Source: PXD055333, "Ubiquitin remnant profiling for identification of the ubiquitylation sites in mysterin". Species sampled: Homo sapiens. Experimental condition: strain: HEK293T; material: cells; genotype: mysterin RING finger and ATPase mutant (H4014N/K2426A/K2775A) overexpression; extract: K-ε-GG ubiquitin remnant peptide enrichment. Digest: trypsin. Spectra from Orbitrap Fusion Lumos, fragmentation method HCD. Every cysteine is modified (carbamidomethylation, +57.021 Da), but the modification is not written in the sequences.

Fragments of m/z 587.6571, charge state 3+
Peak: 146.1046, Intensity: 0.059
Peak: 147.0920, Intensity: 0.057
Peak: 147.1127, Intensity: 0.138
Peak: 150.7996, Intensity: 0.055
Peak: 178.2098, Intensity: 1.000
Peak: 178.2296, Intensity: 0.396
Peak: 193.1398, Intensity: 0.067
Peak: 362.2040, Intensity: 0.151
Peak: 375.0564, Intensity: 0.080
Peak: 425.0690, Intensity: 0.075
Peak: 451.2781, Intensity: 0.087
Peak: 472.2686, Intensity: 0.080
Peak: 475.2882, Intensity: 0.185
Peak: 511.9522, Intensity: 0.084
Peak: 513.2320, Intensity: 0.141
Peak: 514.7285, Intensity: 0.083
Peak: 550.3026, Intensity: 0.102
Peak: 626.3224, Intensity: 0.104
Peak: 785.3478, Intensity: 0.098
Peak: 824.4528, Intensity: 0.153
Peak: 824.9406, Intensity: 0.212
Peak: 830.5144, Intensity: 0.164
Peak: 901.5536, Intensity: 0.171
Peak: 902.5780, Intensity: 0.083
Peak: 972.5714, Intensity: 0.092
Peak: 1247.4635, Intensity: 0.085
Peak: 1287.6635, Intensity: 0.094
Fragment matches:
147.11  y1
362.20  y3
475.29  y4
830.51  y6
901.55  y7
451.28  y7^2
972.57  y8
824.45  y14^2
626.32  b6
513.23  internal PTGQE
Ranking:
#1 IPTGQEYAAK(gg)IINTK, 0.99
PTMs: a diglycine remnant of ubiquitin on K10
Precursor error: +1.5 ppm
Bond coverage: 8 of 14
Precursor neutral mass: 1759.949 Da
Residues the ladder does not order: P2-E6, K10-I11, N13-T14